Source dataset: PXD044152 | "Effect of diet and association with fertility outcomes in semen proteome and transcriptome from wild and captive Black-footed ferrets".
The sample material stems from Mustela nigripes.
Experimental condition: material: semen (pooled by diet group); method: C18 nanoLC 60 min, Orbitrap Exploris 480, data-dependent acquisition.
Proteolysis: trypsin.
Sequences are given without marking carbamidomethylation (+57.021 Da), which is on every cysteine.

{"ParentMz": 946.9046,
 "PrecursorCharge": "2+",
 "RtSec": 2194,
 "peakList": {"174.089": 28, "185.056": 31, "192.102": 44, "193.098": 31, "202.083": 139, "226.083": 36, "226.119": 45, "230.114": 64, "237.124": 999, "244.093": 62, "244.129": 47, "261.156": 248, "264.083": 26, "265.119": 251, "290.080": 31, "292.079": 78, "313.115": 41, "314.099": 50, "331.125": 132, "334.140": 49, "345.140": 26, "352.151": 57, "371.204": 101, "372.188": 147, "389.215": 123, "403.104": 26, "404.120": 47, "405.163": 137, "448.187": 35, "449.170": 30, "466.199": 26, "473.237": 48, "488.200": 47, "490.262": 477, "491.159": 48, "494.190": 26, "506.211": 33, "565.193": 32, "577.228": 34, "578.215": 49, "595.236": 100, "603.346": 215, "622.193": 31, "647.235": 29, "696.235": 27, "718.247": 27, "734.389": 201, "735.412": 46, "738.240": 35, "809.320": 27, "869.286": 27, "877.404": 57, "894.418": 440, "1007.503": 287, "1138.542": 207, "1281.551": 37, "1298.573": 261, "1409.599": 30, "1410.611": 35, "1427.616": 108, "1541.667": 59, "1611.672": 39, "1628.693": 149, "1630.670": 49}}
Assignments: y2 = 261.16; y3 = 389.22; y4 = 490.26; y5 = 603.35; y6 = 734.39; y7 = 894.42; y8 = 1007.50; y9 = 1138.54; y10 = 1298.57; y11 = 1427.62; y12 = 1541.67; y13 = 1628.69; b2 = 265.12; b3 = 352.15; b5 = 595.24; y2-NH3 = 244.13; y3-H2O = 371.20; y3-NH3 = 372.19; y4-NH3 = 473.24; y10-NH3 = 1281.55; y11-H2O = 1409.60; y13-NH3 = 1611.67; b3-H2O = 334.14; b4-H2O = 448.19; b4-NH3 = 449.17; b5-H2O = 577.23; b5-NH3 = 578.22; b6-NH3 = 738.24; b7-NH3 = 869.29; a2 = 237.12; int(SN-CO) = 174.09; int(SN) = 202.08; int(NE-H2O) = 226.08; int(TQ) = 230.11; int(NE) = 244.09; int(CM-CO) = 264.08; int(EC) = 290.08; int(CM) = 292.08; int(SNE-H2O) = 313.12; int(SNE) = 331.13; int(CML) = 405.16; int(SNEC) = 491.16; int(YSNE) = 494.19; int(CMLT) = 506.21; int(CMLC) = 565.19; y11-H2O iso1 = 1410.61
Potential peptides:
* TYSNECMLCMLTQNK 99%
Chemical formula: C76H125N21O27S4
Error: +0.5 ppm
Backbone bonds with an ion: 12 of 14
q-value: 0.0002
Neutral mass: 1891.795 Da